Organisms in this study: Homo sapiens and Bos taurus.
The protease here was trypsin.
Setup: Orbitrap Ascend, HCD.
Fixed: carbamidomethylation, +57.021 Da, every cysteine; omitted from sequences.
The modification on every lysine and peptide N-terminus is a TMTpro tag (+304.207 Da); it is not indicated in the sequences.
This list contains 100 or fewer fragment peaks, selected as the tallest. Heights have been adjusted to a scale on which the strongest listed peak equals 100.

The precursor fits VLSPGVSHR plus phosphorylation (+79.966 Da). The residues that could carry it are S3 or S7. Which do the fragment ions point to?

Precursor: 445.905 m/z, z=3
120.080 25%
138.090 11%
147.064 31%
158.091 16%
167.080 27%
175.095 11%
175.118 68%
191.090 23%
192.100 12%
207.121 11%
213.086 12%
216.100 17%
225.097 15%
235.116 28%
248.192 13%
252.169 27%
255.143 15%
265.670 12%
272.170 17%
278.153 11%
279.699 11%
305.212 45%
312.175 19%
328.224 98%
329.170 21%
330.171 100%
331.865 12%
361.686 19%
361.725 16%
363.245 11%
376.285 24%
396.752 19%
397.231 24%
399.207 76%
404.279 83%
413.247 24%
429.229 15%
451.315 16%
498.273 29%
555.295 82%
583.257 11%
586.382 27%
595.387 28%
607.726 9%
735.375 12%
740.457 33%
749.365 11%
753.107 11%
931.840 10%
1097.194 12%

With the modification at S3, the peptide reads VLS[+79.9663]PGVSHR. S3 accounts for y3 at 399.207, y4 at 498.273 and y5 at 555.295, which S7 cannot do.

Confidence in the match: almost certain, 99%
Peak annotations:
158.09  y1-17
175.12  y1
278.15  y5^2+
305.21  tag ion
312.18  y2
376.29  a1
399.21  y3
404.28  b1
413.25  p-98^3+
498.27  y4
555.30  y5
586.38  b3-98
740.46  b5-98